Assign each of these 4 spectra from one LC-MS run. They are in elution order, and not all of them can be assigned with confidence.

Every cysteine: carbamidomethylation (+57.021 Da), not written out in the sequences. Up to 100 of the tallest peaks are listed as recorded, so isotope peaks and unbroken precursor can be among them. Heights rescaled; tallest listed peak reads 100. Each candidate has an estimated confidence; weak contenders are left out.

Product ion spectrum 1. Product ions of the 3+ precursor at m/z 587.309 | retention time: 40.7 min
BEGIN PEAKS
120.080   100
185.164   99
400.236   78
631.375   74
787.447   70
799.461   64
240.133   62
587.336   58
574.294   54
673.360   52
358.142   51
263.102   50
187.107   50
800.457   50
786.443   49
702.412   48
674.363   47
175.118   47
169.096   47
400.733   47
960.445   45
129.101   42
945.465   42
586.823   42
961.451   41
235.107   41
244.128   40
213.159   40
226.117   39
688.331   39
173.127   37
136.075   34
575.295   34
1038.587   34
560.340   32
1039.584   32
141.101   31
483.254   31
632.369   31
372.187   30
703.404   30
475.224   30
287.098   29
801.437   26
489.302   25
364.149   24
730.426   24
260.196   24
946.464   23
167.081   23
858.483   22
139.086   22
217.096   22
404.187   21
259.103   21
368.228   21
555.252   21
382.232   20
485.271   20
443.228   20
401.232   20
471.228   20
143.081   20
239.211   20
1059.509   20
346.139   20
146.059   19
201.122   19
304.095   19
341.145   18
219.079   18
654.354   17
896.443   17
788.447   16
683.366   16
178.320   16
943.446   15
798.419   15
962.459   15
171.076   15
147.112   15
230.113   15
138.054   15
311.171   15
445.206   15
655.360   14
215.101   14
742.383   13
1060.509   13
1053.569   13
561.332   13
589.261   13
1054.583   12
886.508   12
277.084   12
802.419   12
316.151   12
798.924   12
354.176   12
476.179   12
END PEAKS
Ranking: not identified

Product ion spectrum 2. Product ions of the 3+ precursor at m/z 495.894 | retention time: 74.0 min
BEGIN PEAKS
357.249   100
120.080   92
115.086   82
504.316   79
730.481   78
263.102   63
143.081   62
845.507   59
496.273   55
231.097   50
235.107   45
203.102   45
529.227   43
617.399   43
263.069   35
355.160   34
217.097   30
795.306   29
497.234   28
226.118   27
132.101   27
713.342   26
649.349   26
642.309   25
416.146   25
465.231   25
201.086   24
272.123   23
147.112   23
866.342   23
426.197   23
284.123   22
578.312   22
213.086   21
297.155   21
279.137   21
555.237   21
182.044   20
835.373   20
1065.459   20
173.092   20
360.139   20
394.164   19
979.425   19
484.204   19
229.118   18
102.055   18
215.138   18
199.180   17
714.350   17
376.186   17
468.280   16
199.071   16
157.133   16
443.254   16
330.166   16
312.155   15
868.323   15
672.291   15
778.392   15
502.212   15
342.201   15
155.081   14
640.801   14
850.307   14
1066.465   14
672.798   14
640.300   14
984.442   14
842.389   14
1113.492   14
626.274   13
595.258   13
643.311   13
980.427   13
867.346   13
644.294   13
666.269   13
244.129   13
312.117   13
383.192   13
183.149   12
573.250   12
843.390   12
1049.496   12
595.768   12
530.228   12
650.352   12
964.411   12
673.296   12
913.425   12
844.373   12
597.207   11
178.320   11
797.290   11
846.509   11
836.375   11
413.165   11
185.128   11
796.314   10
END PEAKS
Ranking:
1. AATEEAAEALIDM[Oxidation]L and a sodium ion in place of a proton (+21.982 Da), position not fixed by the fragments (prob. 90%)
Peaks accounted for: immonium E at 102.055, a2 at 115.086, y1 at 132.101, b2 at 143.081, y2-CH4SO at 215.138, b3-H2O at 226.118, b3 at 244.129, internal EAA at 272.123, y2 at 279.137, b4-H2O at 355.160, internal TEE at 360.139, y3 at 416.146, y4-CH4SO at 465.231, b5-H2O at 484.204, b5 at 502.212, y4 at 529.227, y4 isotope at 530.228, b6-H2O at 555.237, b6 at 573.250, y5-CH4SO at 578.312, b7-H2O at 626.274, y5 at 642.309, y5 isotope at 643.311, b7 at 644.294, y6-CH4SO at 649.349, y6-CH4SO isotope at 650.352, y6 at 713.342, y6 isotope at 714.350, y7-CH4SO at 778.392, y7 at 842.389, y7 isotope at 843.390, b9 at 844.373, y8 at 913.425, y10 at 1113.492

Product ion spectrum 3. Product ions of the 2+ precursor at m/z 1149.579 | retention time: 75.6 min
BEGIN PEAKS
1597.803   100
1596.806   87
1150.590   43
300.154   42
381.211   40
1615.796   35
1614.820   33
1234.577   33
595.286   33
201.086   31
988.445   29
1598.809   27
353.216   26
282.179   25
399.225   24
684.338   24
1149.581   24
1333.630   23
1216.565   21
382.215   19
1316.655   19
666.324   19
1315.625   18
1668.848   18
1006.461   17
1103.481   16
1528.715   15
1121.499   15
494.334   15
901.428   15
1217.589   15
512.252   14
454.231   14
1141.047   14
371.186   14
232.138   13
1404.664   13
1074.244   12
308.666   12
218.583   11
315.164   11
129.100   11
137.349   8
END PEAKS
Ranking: no peptide assigned

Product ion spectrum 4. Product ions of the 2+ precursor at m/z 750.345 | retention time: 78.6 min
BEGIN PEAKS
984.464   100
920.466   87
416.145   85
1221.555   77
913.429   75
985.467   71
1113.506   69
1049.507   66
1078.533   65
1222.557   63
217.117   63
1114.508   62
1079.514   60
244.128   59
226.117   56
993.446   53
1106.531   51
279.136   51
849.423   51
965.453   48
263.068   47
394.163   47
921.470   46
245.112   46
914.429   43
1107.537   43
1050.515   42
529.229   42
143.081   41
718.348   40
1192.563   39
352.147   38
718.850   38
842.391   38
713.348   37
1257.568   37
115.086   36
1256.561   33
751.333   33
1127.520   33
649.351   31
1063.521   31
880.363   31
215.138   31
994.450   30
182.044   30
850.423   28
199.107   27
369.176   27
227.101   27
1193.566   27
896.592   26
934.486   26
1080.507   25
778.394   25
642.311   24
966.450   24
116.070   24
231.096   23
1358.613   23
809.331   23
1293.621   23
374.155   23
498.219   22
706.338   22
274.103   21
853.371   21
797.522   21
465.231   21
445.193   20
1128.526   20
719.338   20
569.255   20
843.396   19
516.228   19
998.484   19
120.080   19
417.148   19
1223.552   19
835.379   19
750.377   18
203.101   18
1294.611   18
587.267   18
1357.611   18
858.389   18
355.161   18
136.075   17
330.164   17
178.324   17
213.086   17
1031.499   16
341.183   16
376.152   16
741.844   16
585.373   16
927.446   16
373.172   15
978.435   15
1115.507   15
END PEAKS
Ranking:
1. AATEEAAEALIEM[Oxidation]L, carrying a sodium ion in place of a proton (+21.982 Da) at an undetermined site (prob. 40%)
Peaks accounted for: a2 at 115.086, b2 at 143.081, y2-CH4SO at 215.138, b3-H2O at 226.117, b3 at 244.128, y2 at 279.136, b4-H2O at 355.161, b4 at 373.172, precursor-CH4SO 2+ at 718.348, precursor-CH4SO 2+ isotope at 718.850, y8 at 927.446, y9-CH4SO at 934.486, y9 at 998.484, y10-CH4SO at 1063.521, y10 at 1127.520, y10 isotope at 1128.526, y11-CH4SO at 1192.563, a12 at 1193.566, b12 at 1221.555, b12 isotope at 1222.557, b12 2nd isotope at 1223.552, y11 at 1256.561, y11 isotope at 1257.568, y12-CH4SO at 1293.621, y12 at 1357.611, y12 isotope at 1358.613

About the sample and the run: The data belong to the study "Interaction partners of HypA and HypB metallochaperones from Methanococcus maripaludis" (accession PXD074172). Species: Methanococcus maripaludis. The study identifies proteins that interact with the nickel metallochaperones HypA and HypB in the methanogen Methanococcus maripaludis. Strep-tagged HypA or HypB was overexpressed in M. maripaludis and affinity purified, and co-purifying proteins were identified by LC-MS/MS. Sample details: material: Strep-Tactin affinity-purified protein complexes. Digestion of the proteins employed trypsin. Mass spectrometer used: Orbitrap Fusion Lumos.